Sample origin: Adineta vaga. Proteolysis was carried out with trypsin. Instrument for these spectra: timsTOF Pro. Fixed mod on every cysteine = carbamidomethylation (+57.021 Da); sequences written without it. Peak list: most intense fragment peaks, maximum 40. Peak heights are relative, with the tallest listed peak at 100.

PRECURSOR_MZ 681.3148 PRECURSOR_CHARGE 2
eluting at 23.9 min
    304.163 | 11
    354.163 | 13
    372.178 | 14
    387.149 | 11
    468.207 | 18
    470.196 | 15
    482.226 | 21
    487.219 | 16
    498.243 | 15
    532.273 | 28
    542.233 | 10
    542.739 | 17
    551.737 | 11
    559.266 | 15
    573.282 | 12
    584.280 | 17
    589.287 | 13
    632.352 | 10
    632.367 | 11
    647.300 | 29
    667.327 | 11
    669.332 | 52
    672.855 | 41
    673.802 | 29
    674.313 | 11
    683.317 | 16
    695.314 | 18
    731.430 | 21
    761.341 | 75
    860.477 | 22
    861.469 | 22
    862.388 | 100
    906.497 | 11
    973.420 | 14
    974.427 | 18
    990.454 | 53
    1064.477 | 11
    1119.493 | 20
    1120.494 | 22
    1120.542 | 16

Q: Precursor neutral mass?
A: M = (m/z − 1.00728) × 2 = 1360.615 Da.

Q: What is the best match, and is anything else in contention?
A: ELEQTNDDLER
Reliability: 0.99

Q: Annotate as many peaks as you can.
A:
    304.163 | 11 y2
    354.163 | 13 b3-18
    372.178 | 14 b3
    387.149 | 11 n/a
    468.207 | 18 n/a
    470.196 | 15 n/a
    482.226 | 21 b4-18
    487.219 | 16 y8-17^2
    498.243 | 15 n/a
    532.273 | 28 y4
    542.233 | 10 n/a
    542.739 | 17 n/a
    551.737 | 11 y9-17^2
    559.266 | 15 n/a
    573.282 | 12 n/a
    584.280 | 17 n/a
    589.287 | 13 n/a
    632.352 | 10 n/a
    632.367 | 11 n/a
    647.300 | 29 y5
    667.327 | 11 n/a
    669.332 | 52 n/a
    672.855 | 41 n/a
    673.802 | 29 n/a
    674.313 | 11 n/a
    683.317 | 16 n/a
    695.314 | 18 n/a
    731.430 | 21 n/a
    761.341 | 75 y6
    860.477 | 22 n/a
    861.469 | 22 n/a
    862.388 | 100 y7
    906.497 | 11 n/a
    973.420 | 14 y8-17
    974.427 | 18 n/a
    990.454 | 53 y8
    1064.477 | 11 n/a
    1119.493 | 20 y9
    1120.494 | 22 y9 13C
    1120.542 | 16 n/a

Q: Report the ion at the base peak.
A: Ion: y7. m/z: 862.388. Corresponds to the last 7 residues (TNDDLER), charge 1+.

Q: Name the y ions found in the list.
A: y2, y4, y5, y6, y7, y8 and y9.

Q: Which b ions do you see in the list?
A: b3.

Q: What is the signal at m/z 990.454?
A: m/z 990.454 corresponds to y8, i.e. the last 8 residues (QTNDDLER), charge 1+.